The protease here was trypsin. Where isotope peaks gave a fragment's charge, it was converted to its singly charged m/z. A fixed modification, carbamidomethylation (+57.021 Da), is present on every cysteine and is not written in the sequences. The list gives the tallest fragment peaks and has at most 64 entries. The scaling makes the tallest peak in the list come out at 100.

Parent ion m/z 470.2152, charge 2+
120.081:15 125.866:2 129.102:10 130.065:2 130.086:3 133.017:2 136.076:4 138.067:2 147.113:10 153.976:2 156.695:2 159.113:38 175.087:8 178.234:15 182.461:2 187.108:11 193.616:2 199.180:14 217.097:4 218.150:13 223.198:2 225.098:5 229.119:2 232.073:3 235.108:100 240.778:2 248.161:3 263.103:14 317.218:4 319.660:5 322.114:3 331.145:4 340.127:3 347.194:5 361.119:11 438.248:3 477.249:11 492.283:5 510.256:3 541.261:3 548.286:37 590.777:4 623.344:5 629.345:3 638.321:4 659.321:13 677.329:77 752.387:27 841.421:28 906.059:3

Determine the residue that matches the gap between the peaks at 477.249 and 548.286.
The residue mass of alanine (A) is 71.037, which matches the gap of 71.037.

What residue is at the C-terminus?
K = lysine.

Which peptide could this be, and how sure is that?
DFEACVAK
Reliability: 0.99

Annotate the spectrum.
m/z 120.08: imm(F)
m/z 129.10: y1-H2O
m/z 130.09: y1-NH3
m/z 147.11: y1
m/z 218.15: y2
m/z 232.07: internal-AC
m/z 235.11: a2
m/z 263.10: b2
m/z 317.22: y3
m/z 331.15: internal-ACV
m/z 361.12: internal-EAC
m/z 477.25: y4
m/z 548.29: y5
m/z 659.32: y6-H2O
m/z 677.33: y6

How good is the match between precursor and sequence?
The calculated value is m/z 470.2157, and the resulting error is -1.0 ppm.

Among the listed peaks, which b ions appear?
b2.

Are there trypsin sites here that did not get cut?
Zero.